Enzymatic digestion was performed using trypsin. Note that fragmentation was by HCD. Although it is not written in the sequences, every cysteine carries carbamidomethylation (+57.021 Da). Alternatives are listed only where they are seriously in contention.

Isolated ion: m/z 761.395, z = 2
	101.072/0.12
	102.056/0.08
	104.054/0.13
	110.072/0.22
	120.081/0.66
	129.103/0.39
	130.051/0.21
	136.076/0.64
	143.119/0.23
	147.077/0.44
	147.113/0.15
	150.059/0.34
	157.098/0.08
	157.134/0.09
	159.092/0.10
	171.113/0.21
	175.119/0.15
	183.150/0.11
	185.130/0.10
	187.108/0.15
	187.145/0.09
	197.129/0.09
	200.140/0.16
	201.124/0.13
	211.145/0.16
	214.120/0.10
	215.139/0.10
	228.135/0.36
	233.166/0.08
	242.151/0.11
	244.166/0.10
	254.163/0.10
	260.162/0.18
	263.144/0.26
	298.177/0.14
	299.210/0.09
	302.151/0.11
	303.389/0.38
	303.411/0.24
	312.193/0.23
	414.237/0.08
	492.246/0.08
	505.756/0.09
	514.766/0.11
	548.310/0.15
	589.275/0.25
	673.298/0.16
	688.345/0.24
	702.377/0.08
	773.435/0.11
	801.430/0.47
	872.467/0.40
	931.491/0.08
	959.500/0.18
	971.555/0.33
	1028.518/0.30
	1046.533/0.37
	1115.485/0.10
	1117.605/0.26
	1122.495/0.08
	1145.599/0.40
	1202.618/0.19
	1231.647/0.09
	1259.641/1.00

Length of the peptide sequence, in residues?
Length: 15 residues.

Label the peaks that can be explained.
104.054 (immonium M); 129.103 (internal-VG-CO); 136.076 (immonium Y); 143.119 (internal-GL-CO); 150.059 (y1); 157.098 (internal-VG); 157.134 (internal-IA-CO); 171.113 (internal-GL); 185.130 (internal-IA); 187.108 (internal-SV); 214.120 (internal-VGG); 228.135 (internal-GGL); 254.163 (b2); 263.144 (y2); 514.766 (b10-H2O++); 589.275 (b5); 688.345 (b6); 773.435 (a7); 801.430 (b7); 872.467 (b8); 959.500 (b9); 1028.518 (b10-H2O); 1046.533 (b10); 1117.605 (a11); 1145.599 (b11); 1202.618 (b12); 1231.647 (a13); 1259.641 (b13)

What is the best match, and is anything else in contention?
1) RPGYDVIASSVGGLM [99%]

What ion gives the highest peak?
That peak, m/z 1259.641, is b13: the first 13 residues (RPGYDVIASSVGG), charge 1+.

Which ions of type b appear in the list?
b2, b5, b6, b7, b8, b9, b10, b11, b12 and b13.